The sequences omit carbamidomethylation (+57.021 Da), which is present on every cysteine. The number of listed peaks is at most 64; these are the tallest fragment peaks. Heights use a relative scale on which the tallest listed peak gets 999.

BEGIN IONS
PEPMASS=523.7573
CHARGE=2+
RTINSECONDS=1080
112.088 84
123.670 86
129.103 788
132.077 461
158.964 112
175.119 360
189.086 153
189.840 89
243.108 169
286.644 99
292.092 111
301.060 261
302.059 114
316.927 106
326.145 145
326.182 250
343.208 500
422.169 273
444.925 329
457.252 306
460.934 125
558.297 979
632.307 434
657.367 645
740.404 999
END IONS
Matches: {"NQM[Oxidation]VTNPAR": "99%"}
PTMs: oxidation on M3; Formula: C41H71N15O15S; Calculated monoisotopic mass: 1045.4975 Da; Mass error: +2.5 ppm; Source protein: Chaperone protein DnaK (dnaK, A0A0B7GVT9); Location: 56-64; Measured neutral mass: 1045.500 Da; Residues whose order the peaks leave open: N1-Q2, P7-A8
Peak assignments: 175.119 = y1 +R, 343.208 = y3 +PA, 457.252 = y4 +N, 558.297 = y5 +T, 657.367 = y6 +V, 243.108 = b2 +NQ, 326.182 = y3-NH3, 740.404 = y7-CH4SO, 326.145 = b3-CH4SO, 112.088 = immonium R-NH3

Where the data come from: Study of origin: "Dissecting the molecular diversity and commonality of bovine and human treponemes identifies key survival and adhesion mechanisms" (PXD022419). The sample: material: cell pellet. Digestion: trypsin. Source instrument: Q Exactive.